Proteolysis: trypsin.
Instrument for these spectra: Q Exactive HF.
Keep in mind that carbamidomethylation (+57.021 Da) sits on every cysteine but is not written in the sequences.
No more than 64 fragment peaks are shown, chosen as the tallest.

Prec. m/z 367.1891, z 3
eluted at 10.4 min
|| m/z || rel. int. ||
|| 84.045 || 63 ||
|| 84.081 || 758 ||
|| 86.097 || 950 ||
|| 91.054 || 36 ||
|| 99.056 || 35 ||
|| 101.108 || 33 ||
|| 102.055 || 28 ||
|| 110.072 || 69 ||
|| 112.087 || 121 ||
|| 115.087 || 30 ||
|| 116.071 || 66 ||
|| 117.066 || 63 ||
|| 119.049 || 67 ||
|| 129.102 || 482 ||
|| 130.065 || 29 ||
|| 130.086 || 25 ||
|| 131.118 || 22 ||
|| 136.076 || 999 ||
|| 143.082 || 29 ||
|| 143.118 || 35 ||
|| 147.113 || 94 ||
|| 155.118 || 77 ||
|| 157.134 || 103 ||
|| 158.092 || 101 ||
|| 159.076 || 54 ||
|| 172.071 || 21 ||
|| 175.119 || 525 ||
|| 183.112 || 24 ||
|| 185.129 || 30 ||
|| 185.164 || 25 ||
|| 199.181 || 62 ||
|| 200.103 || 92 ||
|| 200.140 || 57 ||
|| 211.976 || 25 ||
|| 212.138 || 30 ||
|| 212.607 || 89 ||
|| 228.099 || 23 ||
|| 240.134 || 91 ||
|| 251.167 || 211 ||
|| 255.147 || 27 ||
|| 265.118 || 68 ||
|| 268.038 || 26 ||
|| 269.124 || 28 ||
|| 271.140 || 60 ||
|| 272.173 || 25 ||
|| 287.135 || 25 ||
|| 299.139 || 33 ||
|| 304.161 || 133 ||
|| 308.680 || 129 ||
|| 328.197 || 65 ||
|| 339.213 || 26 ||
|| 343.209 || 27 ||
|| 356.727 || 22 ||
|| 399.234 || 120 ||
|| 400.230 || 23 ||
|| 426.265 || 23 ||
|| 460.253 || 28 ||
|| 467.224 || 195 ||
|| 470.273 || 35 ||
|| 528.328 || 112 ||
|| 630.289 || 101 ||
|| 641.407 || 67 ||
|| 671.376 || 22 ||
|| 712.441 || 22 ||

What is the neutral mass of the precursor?
Evaluating 3 × (m/z − 1.00728) gives 1098.545 Da.

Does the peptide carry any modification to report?
No reportable modification.

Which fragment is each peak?
y1 175.12; y2 304.16; y3 467.22; y4 630.29; b2 200.14; b3 328.20; b4 399.23; b5 470.27; y1-17 158.09; y2-17 287.14; b2-17 183.11; a1 101.11; int. AQA 271.14; imm(E-18) 84.05; imm(K-17) 84.08; imm(E) 102.06; imm(R-17) 112.09; imm(Y) 136.08

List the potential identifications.
* KAQAAYYER: 99%

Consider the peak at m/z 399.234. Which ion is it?
You are looking at b4 at m/z 399.234, which corresponds to the first 4 residues (KAQA), charge 1+.

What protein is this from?
Aminotransferase (SAMN04488557_1553, A0A1I7NC95, Hyphomicrobium facile), residues 76 to 84.